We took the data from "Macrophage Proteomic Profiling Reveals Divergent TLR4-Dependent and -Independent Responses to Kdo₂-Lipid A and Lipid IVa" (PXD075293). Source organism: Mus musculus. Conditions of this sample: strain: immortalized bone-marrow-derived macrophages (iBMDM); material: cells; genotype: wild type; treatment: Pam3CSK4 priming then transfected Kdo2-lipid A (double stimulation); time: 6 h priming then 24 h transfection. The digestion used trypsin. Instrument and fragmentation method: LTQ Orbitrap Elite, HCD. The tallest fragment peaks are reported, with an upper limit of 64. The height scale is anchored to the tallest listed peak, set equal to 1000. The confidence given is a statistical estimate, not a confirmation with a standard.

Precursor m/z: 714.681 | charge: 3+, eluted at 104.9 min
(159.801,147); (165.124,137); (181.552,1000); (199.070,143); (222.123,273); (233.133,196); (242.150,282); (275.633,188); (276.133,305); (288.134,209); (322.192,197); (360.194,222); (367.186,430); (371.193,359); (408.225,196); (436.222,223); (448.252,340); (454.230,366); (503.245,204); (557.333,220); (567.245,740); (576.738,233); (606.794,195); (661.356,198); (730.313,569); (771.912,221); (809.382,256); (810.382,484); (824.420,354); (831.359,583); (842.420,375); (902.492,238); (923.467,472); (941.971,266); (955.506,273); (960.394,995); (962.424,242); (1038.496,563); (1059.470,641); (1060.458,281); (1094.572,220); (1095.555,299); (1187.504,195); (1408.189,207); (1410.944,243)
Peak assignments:
mz,ion
371.193,int LQE
454.230,b5-H2O
503.245,y5-CH4SO
567.245,y5
730.313,y6
824.420,b8-H2O
831.359,y7
842.420,b8
955.506,b9
960.394,y8
1059.470,y9
1187.504,y10
Best hit: EAASILQELQVETYGSM[Oxidation]EK, probability 90%
Mods: oxidation on M17
Chemical formula: C91H148N22O35S
Matched intensity: 38%
Bonds covered: 7 of 18
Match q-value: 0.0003
Protein's organism: Mus musculus
Residues the ladder does not order: E1-E8, G15-K19